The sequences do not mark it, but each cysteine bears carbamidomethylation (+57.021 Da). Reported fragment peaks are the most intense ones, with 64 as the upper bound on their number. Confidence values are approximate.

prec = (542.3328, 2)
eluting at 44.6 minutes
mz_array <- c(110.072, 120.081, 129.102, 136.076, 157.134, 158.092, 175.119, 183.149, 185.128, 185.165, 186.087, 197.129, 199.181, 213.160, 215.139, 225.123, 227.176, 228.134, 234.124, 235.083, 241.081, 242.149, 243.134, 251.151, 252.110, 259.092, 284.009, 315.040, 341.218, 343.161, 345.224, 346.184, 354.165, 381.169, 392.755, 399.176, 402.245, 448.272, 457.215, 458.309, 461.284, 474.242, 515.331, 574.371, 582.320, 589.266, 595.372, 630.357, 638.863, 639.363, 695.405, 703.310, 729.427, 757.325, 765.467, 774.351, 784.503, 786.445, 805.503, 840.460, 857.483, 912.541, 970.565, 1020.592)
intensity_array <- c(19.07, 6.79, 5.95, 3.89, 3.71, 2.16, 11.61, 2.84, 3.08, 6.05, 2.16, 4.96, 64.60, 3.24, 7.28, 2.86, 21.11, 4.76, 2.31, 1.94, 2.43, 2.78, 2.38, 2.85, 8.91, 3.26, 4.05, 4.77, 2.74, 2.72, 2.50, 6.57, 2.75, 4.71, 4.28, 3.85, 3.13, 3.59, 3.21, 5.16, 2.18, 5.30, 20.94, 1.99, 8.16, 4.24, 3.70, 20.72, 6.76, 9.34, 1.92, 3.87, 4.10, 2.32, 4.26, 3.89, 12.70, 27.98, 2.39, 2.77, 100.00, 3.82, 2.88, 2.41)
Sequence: LIAGVDLNLR [99%]
Mods: none
Mass error: +5.8 ppm
Bonds covered: 8 of 9
Source protein: Ankyrin repeat and death domain-containing protein 1A (ANKDD1A, Q495B1)
Organism: Homo sapiens
Neutral mass: 1082.651 Da
Order taken from the database: N8-L9
Fragment annotation: 157.13 internal IA-CO, 158.09 y1-NH3, 175.12 y1, 185.13 internal IA, 199.18 a2, 227.18 b2, 228.13 internal LN, 242.15 internal IAG, 341.22 internal LNL, 343.16 internal DLN, 402.25 y3, 515.33 y4, 630.36 y5, 729.43 y6, 786.45 y7, 840.46 y8-NH3, 857.48 y8, 970.57 y9

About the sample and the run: Sample species: Homo sapiens. The technique used to fragment the peptides was HCD.